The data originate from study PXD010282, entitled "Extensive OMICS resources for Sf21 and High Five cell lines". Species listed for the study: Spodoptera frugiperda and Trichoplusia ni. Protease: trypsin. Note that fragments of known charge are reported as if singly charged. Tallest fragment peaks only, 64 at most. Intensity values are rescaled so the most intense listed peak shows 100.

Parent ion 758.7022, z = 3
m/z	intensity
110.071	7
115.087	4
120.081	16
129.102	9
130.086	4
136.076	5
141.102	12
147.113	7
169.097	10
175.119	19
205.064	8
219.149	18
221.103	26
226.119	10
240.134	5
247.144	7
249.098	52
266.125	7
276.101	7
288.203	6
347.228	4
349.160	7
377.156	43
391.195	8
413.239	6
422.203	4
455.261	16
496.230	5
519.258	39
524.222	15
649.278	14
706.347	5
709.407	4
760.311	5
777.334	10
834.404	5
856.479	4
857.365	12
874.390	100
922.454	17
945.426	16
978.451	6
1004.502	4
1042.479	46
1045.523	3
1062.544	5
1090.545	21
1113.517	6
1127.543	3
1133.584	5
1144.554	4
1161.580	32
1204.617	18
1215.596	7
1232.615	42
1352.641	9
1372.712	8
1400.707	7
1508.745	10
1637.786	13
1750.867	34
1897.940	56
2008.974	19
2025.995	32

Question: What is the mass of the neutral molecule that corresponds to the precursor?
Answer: The calculation (m/z − 1.00728) × 3 returns 2273.085 Da.

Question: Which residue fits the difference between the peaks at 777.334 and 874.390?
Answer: Delta = 97.056; match: proline (P) (residue mass 97.053).

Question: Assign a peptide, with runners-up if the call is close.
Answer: (pyro)-QHQFLERPAAAPAPQEESER - confident, 99%

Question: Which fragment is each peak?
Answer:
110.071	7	immonium H
115.087	4	unknown
120.081	16	immonium F
129.102	9	unknown
130.086	4	unknown
136.076	5	unknown
141.102	12	PA-28 internal
147.113	7	unknown
169.097	10	PA internal
175.119	19	y1
205.064	8	unknown
219.149	18	unknown
221.103	26	a2
226.119	10	PQ internal
240.134	5	PAA internal
247.144	7	unknown
249.098	52	b2
266.125	7	HQ internal
276.101	7	unknown
288.203	6	unknown
347.228	4	unknown
349.160	7	a3
377.156	43	b3
391.195	8	y3
413.239	6	unknown
422.203	4	unknown
455.261	16	unknown
496.230	5	a4
519.258	39	unknown
524.222	15	b4
649.278	14	y5
706.347	5	unknown
709.407	4	unknown
760.311	5	y6-17
777.334	10	y6
834.404	5	unknown
856.479	4	unknown
857.365	12	y7-17
874.390	100	y7
922.454	17	b7
945.426	16	y8
978.451	6	unknown
1004.502	4	y18-18(2+)
1042.479	46	y9
1045.523	3	unknown
1062.544	5	a9
1090.545	21	b9
1113.517	6	y10
1127.543	3	unknown
1133.584	5	a10
1144.554	4	b10-17
1161.580	32	b10
1204.617	18	a11
1215.596	7	b11-17
1232.615	42	b11
1352.641	9	y13
1372.712	8	a13
1400.707	7	b13
1508.745	10	y14
1637.786	13	y15
1750.867	34	y16
1897.940	56	y17
2008.974	19	y18-17
2025.995	32	y18